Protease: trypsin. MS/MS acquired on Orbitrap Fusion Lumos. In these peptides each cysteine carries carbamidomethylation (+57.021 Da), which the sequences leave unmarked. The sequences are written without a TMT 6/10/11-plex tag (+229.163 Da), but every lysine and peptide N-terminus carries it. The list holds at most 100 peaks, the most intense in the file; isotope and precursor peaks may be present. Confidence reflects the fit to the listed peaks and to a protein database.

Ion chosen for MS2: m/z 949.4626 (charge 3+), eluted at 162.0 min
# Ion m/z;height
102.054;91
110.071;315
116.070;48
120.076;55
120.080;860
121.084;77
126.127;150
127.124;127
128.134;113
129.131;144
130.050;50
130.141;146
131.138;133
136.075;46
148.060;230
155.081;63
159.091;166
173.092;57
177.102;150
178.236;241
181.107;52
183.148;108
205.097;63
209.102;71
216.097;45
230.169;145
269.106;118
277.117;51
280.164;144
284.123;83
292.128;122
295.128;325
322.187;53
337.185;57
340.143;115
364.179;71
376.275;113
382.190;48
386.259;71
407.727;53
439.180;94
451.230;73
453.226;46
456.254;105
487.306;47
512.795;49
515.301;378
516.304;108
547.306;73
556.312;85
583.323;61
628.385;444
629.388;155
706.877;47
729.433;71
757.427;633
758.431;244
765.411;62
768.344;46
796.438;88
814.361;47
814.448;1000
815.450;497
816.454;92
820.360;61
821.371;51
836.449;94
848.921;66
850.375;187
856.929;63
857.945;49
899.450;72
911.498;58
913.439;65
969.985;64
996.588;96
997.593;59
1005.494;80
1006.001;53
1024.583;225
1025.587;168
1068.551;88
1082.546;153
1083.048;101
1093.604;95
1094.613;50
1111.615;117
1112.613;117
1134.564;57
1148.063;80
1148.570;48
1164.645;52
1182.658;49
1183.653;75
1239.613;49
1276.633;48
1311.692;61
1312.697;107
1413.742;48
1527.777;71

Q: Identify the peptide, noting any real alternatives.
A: GVEIEGPLSAETN[Deamidated]WEIAHMISGFE
Probability correct: 0.95

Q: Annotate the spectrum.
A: 102.054 = immonium E; 110.071 = immonium H; 120.080 = immonium F; 121.084 = immonium F+i; 126.127 = tag reporter; 127.124 = tag reporter; 128.134 = tag reporter; 129.131 = tag reporter; 130.050 = y1-H2O; 130.141 = tag reporter; 131.138 = tag reporter; 148.060 = y1; 155.081 = int. GP; 159.091 = immonium W; 177.102 = int. GF-CO; 181.107 = int. AH-CO; 205.097 = int. GF; 209.102 = int. AH; 230.169 = whole tag; 269.106 = int. HM; 277.117 = y2-H2O; 284.123 = int. EGP; 292.128 = int. SGF; 295.128 = y2; 322.187 = int. IAH; 340.143 = int. AHM; 382.190 = int. HMI; 386.259 = b2; 439.180 = y4; 451.230 = int. EIAH; 453.226 = int. IAHM; 487.306 = a3; 515.301 = b3; 516.304 = b3+i; 628.385 = b4; 629.388 = b4+i; 729.433 = a5; 757.427 = b5; 758.431 = b5+i; 768.344 = y13^2; 796.438 = b6-H2O; 814.448 = b6; 815.450 = b6+i; 816.454 = b6+2i; 820.360 = y7; 911.498 = b7; 996.588 = a8; 997.593 = a8+i; 1024.583 = b8; 1025.587 = b8+i; 1082.546 = b18^2; 1083.048 = b18^2+i; 1093.604 = b9-H2O; 1094.613 = b9-H2O+i; 1111.615 = b9; 1112.613 = b9+i; 1148.063 = b19^2; 1148.570 = b19^2+i; 1164.645 = b10-H2O; 1182.658 = b10; 1239.613 = b21-NH3^2; 1276.633 = b22^2; 1311.692 = b11; 1527.777 = b13

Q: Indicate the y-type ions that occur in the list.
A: y1, y2, y4, y7 and y13.